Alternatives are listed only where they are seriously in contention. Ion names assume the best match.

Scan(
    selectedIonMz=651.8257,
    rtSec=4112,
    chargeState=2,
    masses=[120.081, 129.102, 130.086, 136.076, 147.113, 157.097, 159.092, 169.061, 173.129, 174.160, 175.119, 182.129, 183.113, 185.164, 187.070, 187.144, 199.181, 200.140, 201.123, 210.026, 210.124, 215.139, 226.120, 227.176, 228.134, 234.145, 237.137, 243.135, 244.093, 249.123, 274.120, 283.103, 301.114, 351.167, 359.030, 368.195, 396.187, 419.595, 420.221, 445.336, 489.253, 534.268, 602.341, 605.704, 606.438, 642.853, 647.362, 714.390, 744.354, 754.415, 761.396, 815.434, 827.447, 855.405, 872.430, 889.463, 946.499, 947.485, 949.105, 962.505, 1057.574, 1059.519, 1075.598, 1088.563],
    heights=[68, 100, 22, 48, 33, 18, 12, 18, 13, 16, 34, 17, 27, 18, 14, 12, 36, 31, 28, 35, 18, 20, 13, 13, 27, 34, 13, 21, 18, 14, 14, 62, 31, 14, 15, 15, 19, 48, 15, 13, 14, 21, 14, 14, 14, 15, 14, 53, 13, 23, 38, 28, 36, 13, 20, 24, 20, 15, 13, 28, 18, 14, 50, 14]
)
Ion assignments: y1 at 147.11, y2 at 234.15, y3 at 420.22, y4 at 534.27, y6 at 761.40, y7 at 889.46, b2 at 187.07, b3 at 301.11, y1-H2O at 129.10, y1-NH3 at 130.09, y7-NH3 at 872.43, b2-H2O at 169.06, b3-H2O at 283.10, b4-H2O at 396.19, W immonium at 159.09
Best candidate: EGNLQNLNWSK
ID confidence: 99%
Modified residues: none | Precursor error: +0.3 ppm | Intensity explained: 30% | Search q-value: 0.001 | Precursor neutral mass: 1301.637 Da | Order taken from the database: E1-G2, N6-L7

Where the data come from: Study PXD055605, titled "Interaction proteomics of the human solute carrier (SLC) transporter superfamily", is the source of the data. Organism: Homo sapiens. Affinity purification–mass spectrometry map of protein interactors for about 400 human solute carrier transporters, each expressed as a doxycycline-inducible strep-HA-tagged bait in HEK 293 cells. This subset holds two biological replicate pulldowns of a single bait, SLC15A3. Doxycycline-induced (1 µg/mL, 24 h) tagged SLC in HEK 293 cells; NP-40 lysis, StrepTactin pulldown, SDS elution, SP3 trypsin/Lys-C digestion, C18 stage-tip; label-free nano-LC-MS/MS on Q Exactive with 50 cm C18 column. Conditions of this sample: strain: HEK 293 Jump In T-REx; material: cells; genotype: overexpression of strep-HA-tagged SLC15A3; treatment: doxycycline induction; dose: 1 µg/mL doxycycline; time: 24 h induction; medium: high-glucose DMEM with 10% FBS; extract: StrepTactin affinity purification. Proteins were proteolysed with trypsin. MS/MS on Q Exactive, fragmentation by HCD.